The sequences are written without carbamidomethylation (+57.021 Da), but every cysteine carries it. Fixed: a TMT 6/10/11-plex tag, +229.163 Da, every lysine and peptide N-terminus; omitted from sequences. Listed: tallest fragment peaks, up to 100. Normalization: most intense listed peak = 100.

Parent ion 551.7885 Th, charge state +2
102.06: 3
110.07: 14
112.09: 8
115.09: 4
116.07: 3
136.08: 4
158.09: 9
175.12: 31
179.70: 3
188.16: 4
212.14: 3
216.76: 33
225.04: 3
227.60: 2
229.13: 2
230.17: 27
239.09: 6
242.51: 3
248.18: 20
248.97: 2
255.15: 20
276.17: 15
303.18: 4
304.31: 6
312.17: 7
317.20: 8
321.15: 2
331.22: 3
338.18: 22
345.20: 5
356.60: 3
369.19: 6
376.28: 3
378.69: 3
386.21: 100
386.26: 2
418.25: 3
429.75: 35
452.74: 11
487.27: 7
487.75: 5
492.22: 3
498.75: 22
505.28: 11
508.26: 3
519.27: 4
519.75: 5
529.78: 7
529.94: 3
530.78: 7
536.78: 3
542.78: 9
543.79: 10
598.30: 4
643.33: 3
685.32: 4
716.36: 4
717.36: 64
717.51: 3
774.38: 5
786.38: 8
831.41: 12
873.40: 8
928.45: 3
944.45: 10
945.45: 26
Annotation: 175.12 y1 +R, 386.21 y4 +GGP, 598.30 y6 +PD, 685.32 y7 +S, 786.38 y8 +T, 317.20 b1 +S, 418.25 b2 +T, 505.28 b3 +S, 717.36 b5 +PD, 774.38 b6 +G, 831.41 b7 +G, 928.45 b8 +P, 158.09 y1-NH3, 255.15 y2-NH3, 312.17 y3-NH3, 369.19 y4-NH3, 542.78 p-H2O(2+), 112.09 imm. R-NH3, 230.17 cleaved tag
Likeliest peptide: STSPDGGPR
Match probability: 0.99
Lower-ranked matches: none
Calculated monoisotopic mass: 1101.5617 Da | Share of listed intensity explained: 49% | Backbone bonds with an ion: 7 of 8 | From protein: GRB10 interacting GYF protein 1 (Gigyf1, A0ABK0LD97) | Residues: 272-280 | Taxon: Rattus norvegicus | Measured neutral mass: 1101.562 Da | Order taken from the database: P4-D5

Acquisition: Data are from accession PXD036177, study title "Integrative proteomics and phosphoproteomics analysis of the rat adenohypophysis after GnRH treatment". The analysed material came from Rattus norvegicus. Sample conditions: material: adenohypophysis; multiplexed conditions: negative control and GnRH (gonadorelin) treated. The protein sample was treated with trypsin for digestion. Acquisition: HCD on Q Exactive HF.